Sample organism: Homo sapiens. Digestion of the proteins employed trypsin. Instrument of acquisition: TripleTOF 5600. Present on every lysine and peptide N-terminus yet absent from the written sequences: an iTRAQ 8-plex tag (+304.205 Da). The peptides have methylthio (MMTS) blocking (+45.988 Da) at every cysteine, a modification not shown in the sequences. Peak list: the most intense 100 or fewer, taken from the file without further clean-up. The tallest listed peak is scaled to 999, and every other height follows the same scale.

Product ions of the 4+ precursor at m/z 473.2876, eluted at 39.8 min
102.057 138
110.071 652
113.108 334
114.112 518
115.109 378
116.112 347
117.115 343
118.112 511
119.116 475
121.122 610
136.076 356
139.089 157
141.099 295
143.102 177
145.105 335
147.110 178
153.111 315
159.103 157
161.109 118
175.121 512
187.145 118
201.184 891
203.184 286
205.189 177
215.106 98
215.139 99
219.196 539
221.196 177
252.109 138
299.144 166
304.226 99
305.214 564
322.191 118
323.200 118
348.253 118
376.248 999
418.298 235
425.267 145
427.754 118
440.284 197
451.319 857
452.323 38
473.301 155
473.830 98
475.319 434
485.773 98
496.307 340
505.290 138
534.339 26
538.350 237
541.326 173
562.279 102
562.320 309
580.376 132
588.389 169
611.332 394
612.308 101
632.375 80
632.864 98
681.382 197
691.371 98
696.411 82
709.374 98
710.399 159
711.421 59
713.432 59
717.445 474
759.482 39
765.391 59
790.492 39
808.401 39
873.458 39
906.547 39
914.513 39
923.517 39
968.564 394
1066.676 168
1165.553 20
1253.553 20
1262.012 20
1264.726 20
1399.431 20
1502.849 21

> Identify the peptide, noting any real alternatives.
#1 AVIEHNLLSASK 99%

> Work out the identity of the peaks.
imm. E 102.057; imm. H 110.071; reporter 113.108; reporter 114.112; reporter 115.109; reporter 116.112; reporter 117.115; reporter 118.112; reporter 119.116; reporter 121.122; cleaved tag 305.214; a_1 348.253; b_1 376.248; b_5²⁺ 427.754; y_1 451.319; y_1 13C 452.323; b_2 475.319; y_2 538.350; b_7²⁺ 541.326; b_9-H2O²⁺ 632.375; b_9-NH3²⁺ 632.864; y_4 696.411; b_4 717.445; b_6 968.564; b_9-NH3 1264.726

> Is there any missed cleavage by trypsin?
Missed cleavages: none.